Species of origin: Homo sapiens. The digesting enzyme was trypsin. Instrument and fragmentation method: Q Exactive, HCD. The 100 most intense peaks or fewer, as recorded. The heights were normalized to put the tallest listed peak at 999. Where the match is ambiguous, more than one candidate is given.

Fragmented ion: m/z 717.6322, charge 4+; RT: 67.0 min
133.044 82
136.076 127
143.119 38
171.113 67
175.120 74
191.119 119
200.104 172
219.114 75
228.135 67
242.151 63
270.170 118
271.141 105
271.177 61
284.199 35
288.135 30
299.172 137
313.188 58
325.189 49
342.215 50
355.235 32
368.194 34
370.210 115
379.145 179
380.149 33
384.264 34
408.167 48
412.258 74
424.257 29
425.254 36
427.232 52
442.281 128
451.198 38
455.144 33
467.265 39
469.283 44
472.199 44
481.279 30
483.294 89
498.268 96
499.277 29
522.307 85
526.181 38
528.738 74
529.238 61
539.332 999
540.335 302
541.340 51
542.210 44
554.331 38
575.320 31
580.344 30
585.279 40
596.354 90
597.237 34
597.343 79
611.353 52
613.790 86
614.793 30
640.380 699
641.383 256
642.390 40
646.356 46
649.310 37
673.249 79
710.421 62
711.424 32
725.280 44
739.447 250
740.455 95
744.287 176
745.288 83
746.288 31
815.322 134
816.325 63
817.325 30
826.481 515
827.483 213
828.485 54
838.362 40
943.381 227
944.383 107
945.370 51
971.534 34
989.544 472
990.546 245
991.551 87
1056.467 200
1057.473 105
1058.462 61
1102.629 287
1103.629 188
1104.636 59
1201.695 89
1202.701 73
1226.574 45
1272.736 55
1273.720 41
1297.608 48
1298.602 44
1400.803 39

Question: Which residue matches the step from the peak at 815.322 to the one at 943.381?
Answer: A residue mass of 128.059, that of glutamine (Q), matches the observed gap of 128.059.

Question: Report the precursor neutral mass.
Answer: Computed: 2866.500 Da. Method: (m/z − 1.00728) × 4.

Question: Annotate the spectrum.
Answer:
y1 +R 175.120
y4 +PAV 442.281
y5 +P 539.332
y5++ 270.170
y6 +T 640.380
y7 +V 739.447
y8 +S 826.481
y9 +Y 989.544
y10 +L 1102.629
y11 +V 1201.695
y12 +A 1272.736
y14 +GA 1400.803
b2 +AF 219.114
b3 +C(+57.02) 379.145
b4 +Y 542.210
b5 +M 673.249
b6 +A 744.287
b7 +A 815.322
b8 +Q 943.381
b9 +L 1056.467
b11 +LG 1226.574
b12 +A 1297.608
y4-NH3 425.254
y5-NH3 522.307
y9-H2O 971.534
a2 191.119
int(LG-CO) 143.119
int(LG) 171.113
int(AQ) 200.104
int(GAV) 228.135
int(QL) 242.151
int(AAQ) 271.141
int(LLG) 284.199
int(GAVA) 299.172
int(AQL) 313.188
int(QLL) 355.235
int(QLLG) 412.258
int(C(+57.02)YM) 455.144
int(C(+57.02)YMA) 526.181
Imm-C(cam) 133.044
Imm-Y 136.076
b3 13C 380.149
y5 13C 540.335
y5 13C2 541.340
y6 13C 641.383
y6 13C2 642.390
y7 13C 740.455
b6 13C 745.288
b6 13C2 746.288
b7 13C 816.325
b7 13C2 817.325
y8 13C 827.483
y8 13C2 828.485
b8 13C 944.383
y9 13C 990.546
y9 13C2 991.551
b9 13C 1057.473
y10 13C 1103.629
y10 13C2 1104.636
y11 13C 1202.701
b12 13C 1298.602

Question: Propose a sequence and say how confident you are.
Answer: AFC(+57.02)YMAAQLLGAVAGAAVLYSVTPPAVR, 99%

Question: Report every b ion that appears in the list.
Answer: b2, b3, b4, b5, b6, b7, b8, b9, b11 and b12.

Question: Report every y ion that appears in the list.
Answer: y1, y4, y5, y6, y7, y8, y9, y10, y11, y12 and y14.